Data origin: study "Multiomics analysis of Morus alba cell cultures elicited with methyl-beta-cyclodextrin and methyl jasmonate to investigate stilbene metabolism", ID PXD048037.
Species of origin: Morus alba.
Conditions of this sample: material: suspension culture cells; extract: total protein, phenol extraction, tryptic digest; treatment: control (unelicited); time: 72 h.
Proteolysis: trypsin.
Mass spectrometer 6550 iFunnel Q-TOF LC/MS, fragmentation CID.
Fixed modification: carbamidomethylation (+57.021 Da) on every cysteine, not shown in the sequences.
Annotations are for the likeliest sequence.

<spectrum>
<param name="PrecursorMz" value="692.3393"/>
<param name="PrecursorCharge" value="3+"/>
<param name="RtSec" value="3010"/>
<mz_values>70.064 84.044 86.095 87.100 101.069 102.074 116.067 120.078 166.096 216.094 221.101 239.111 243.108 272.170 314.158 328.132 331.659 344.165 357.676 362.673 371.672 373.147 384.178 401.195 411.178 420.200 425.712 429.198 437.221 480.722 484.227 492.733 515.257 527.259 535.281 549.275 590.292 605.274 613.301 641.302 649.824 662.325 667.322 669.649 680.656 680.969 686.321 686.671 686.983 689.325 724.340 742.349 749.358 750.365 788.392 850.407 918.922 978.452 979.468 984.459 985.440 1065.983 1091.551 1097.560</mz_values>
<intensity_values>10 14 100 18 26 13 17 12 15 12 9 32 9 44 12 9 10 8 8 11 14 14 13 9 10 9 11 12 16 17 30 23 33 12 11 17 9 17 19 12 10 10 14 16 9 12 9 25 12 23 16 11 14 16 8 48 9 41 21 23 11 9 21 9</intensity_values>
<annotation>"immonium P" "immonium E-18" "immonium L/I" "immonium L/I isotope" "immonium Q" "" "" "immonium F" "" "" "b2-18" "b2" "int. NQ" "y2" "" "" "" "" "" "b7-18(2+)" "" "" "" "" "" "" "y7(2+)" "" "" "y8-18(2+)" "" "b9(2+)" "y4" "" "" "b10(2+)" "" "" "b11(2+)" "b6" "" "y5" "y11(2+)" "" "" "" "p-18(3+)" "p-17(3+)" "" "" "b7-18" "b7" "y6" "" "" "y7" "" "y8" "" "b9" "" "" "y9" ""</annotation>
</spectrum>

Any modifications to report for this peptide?
Modifications to report: none.

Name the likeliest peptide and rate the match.
HTPGTFTNQLQTSFNEPR
Match probability: 0.99

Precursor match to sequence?
Compared with the calculated m/z (692.3362), the error amounts to +4.5 ppm.